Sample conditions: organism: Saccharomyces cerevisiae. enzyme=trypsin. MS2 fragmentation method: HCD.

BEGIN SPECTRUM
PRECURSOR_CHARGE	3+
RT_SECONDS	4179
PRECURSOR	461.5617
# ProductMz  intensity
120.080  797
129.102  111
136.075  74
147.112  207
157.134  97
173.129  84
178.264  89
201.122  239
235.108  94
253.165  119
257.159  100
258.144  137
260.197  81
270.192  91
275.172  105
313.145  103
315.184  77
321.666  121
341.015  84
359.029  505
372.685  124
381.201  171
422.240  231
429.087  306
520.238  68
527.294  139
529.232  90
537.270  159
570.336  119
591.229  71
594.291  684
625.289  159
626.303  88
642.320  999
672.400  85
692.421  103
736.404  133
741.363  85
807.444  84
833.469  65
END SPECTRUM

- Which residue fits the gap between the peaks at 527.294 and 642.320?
  Gap of 115.026 observed, consistent with residue mass 115.027 for aspartate (D).

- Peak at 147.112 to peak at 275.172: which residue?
  The match is glutamine (Q): gap 128.060, residue mass 128.059.

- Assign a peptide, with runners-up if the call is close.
  * IREQDFGN[Deamidated]FQK (near certain)

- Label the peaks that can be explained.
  [(120.080, "F immonium"), (129.102, "y1-H2O"), (147.112, "y1"), (253.165, "b2-NH3"), (257.159, "y2-H2O"), (258.144, "y2-NH3"), (270.192, "b2"), (275.172, "y2"), (313.145, "b5-NH3^2+"), (321.666, "b5^2+"), (422.240, "y3"), (520.238, "y4-NH3"), (527.294, "b4"), (537.270, "y4"), (594.291, "y5"), (625.289, "b5-NH3"), (626.303, "y10-H2O^2+"), (642.320, "b5"), (741.363, "y6")]

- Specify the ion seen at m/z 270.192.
  The ion at m/z 270.192 is b2, corresponding to the first 2 residues (IR), charge 1+.

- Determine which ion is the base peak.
  The annotation at m/z 642.320 is b5, which stands for the first 5 residues (IREQD), charge 1+.

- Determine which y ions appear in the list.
  y1, y2, y3, y4, y5 and y6.